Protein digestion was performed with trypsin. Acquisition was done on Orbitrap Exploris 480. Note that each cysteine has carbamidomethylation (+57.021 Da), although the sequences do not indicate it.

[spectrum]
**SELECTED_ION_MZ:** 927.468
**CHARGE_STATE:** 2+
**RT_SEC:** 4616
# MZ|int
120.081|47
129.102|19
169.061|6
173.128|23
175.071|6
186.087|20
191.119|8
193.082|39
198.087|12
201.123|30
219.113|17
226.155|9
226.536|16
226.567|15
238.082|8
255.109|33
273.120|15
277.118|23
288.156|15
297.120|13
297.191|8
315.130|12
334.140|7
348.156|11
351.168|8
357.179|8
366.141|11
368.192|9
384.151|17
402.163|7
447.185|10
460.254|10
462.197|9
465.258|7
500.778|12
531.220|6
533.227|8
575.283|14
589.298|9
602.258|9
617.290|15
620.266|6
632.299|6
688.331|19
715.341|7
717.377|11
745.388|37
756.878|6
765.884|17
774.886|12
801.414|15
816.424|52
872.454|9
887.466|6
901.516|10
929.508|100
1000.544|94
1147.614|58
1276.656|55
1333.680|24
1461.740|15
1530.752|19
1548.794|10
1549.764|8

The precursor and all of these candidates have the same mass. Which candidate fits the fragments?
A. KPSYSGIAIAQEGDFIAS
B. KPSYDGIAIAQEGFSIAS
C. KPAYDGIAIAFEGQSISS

Option: C; peptide: KPAYDGIAIAFEGQSISS.

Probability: 99%
Peaks accounted for: b9 at 929.508, b10 at 1000.544, b11 at 1147.614, b12 at 1276.656, b8 at 816.424, imm(F) at 120.081, y2 at 193.082, b7 at 745.388, internal GQS-H2O at 255.109, internal SI at 201.123, b13 at 1333.680, internal SI-CO at 173.128, internal FE at 277.118, internal GQ at 186.087, b15-H2O at 1530.752, internal AF at 219.113, b15-H2O++ at 765.884, b14 at 1461.740, internal PAYDGI at 617.290, internal GQS at 273.120, y3-H2O at 288.156, b5 at 575.283, internal EGQ-H2O at 297.120, b10++ at 500.778, b15++ at 774.886, internal EGQ at 315.130, internal AFE at 348.156, internal PAYD at 447.185, a9 at 901.516, b4 at 460.254, internal FEGQ at 462.197, b2 at 226.155, internal AF-CO at 191.119, internal DGIA at 357.179, b3 at 297.191, internal FEG at 334.140, b9++ at 465.258, internal EGQS at 402.163, b6 at 632.299, y2-H2O at 175.071